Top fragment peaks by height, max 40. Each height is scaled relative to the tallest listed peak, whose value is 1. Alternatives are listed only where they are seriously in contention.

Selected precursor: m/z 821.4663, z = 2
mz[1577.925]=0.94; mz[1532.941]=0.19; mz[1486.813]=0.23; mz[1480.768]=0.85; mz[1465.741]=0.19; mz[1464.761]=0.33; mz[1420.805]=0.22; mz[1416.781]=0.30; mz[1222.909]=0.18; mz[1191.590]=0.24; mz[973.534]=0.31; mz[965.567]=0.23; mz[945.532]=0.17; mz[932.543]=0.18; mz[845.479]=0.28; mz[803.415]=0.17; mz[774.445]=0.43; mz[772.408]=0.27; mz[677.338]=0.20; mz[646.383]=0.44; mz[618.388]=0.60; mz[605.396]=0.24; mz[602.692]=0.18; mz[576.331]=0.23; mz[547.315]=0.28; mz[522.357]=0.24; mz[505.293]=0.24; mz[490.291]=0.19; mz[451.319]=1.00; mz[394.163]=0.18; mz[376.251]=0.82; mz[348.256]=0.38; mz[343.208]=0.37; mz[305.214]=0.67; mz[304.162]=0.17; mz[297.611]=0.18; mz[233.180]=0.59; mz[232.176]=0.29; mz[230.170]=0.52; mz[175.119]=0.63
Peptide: [TMTpro]-ANGVQAQM[Oxidation]AK[TMTpro]
Probability: 99%
Formula: C57[13C]14H122N16[15N]4O21S; Calculated monoisotopic mass: 1640.9165 Da; Bond coverage: 9 of 9; Measured neutral mass: 1640.918 Da
What each peak is: 451.319 = y_1, 376.251 = b_1, 305.214 = cleaved tag, 618.388 = a_4, 646.383 = b_4, 774.445 = b_5, 348.256 = a_1, 973.534 = b_7, 845.479 = b_6, 547.315 = b_3, 605.396 = y_3-CH4SO, 522.357 = y_2, 490.291 = b_2, 932.543 = y_6-CH4SO

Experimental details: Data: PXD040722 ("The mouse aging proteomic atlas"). Derived from Mus musculus. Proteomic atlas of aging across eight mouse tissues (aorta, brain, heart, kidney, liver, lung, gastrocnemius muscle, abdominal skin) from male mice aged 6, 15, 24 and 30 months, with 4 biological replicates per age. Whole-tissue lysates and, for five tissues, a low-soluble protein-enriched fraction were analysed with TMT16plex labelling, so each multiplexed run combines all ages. Sample details: strain: C57BL/6J; genotype: wild type; mixed in run: ages 6, 15, 24 and 30 months. Protein digestion was performed with trypsin. Data acquired on Orbitrap Fusion Lumos.